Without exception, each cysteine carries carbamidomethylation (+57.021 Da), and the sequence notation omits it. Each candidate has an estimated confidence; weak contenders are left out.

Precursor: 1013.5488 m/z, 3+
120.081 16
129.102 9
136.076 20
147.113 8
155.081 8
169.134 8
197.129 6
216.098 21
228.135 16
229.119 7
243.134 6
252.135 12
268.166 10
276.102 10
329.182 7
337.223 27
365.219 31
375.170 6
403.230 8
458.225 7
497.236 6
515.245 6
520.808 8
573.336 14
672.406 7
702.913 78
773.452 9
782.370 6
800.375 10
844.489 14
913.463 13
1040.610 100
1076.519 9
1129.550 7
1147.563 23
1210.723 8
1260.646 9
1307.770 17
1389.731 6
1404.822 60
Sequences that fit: {"SGALEGVDALYAIVQM[Oxidation]PPGIPVATVGINAAK": 0.99}
Chemical formula: C136H224N34O42S; Mass error: +2.9 ppm; Share of listed intensity explained: 92%; Observed mass: 3037.625 Da; Order not shown by the fragments: S1-A3, V7-A9, V14-M16, G19-I20, P21-V22, G26-I27, N28-A30
Matched peaks: y1-H2O = 129.102 | immonium Y = 136.076 | y1 = 147.113 | internal PG = 155.081 | internal PV-CO = 169.134 | internal PV = 197.129 | b3 = 216.098 | internal VQ = 228.135 | internal LE = 243.134 | internal PPG = 252.135 | internal PGI = 268.166 | internal QM[Oxidation] = 276.102 | b4 = 329.182 | internal PPGI = 365.219 | internal VQM[Oxidation] = 375.170 | y4 = 403.230 | b5 = 458.225 | b6-H2O = 497.236 | b6 = 515.245 | y11²⁺ = 520.808 | y6 = 573.336 | y7 = 672.406 | y15²⁺ = 702.913 | y8 = 773.452 | b9-H2O = 782.370 | b9 = 800.375 | y9 = 844.489 | b10 = 913.463 | y11 = 1040.610 | b11 = 1076.519 | b12-H2O = 1129.550 | b12 = 1147.563 | y13 = 1210.723 | b13 = 1260.646 | y14 = 1307.770 | y15 = 1404.822

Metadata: The protein sample was treated with trypsin for digestion. Acquisition details: instrument Orbitrap Exploris 480, fragmentation HCD.